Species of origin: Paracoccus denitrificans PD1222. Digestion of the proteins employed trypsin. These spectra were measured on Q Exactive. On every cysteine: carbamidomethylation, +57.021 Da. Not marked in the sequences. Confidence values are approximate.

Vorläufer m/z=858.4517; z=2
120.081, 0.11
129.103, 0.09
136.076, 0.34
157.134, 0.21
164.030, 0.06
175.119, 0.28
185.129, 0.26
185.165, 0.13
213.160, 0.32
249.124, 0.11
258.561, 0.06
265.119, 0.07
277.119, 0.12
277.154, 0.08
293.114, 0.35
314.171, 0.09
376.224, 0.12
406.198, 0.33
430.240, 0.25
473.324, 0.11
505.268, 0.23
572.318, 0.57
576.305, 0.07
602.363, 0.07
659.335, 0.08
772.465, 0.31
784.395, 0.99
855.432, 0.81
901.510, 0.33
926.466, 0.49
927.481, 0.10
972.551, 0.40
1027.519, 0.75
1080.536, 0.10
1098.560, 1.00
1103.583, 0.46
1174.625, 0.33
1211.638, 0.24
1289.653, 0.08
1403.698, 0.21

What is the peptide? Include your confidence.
{"VLYEIATAAPDAAPSAR": 0.99}

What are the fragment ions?
immonium Y at 136.076; y1 at 175.119; a2 at 185.165; b2 at 213.160; internal-YE-28 at 265.119; internal-LY at 277.154; internal-YE at 293.114; b3 at 376.224; internal-LYE at 406.198; y4 at 430.240; b4 at 505.268; y6 at 572.318; y8 at 784.395; y9 at 855.432; y10 at 926.466; y11 at 1027.519; y12-18 at 1080.536; y12 at 1098.560; y13 at 1211.638
Probable co-eluting peptide: ALENDAMAEAVEGIKR (2+, m/z 858.93): b2 at 185.129; b3 at 314.171; y5 at 602.363; y7 at 772.465; y8 at 901.510; y9 at 972.551; y10 at 1103.583; y11 at 1174.625; y12 at 1289.653; y13 at 1403.698